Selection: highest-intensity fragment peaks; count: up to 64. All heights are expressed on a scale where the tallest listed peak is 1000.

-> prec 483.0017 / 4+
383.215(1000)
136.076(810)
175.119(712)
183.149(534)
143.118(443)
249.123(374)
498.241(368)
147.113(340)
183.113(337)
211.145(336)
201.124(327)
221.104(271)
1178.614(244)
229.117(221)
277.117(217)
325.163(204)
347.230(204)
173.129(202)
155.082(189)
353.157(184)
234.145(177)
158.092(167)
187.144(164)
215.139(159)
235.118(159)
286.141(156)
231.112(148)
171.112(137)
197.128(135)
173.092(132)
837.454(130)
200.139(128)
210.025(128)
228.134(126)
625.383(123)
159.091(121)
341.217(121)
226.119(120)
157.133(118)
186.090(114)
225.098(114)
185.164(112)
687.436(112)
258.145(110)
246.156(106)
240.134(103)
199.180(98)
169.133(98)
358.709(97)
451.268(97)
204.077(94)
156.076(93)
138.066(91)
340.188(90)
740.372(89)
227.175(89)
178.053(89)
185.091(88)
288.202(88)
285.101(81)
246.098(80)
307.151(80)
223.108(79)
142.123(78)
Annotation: y1 +R at 175.119 | y2 +A at 246.156 | y3 +H at 383.215 | y4 +N[+0.9840] at 498.241 | y6 +EI at 740.372 | y10 at 1178.614 | b2 +LD at 229.117 | b3 +G at 286.141 | y1-NH3 at 158.092 | a2 at 201.124 | a3 at 258.145 | int(PIE) at 340.188 | int(AGSH) at 353.157
Likeliest peptide: LDGLAGSHPIEVEIN[+0.9840]HAR (probable)
PTMs: deamidation on N15
Calculated monoisotopic mass: 1927.9752 Da
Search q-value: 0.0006
Precursor neutral mass: 1927.978 Da

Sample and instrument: Digestion was done with trypsin. Spectra were acquired by HCD fragmentation.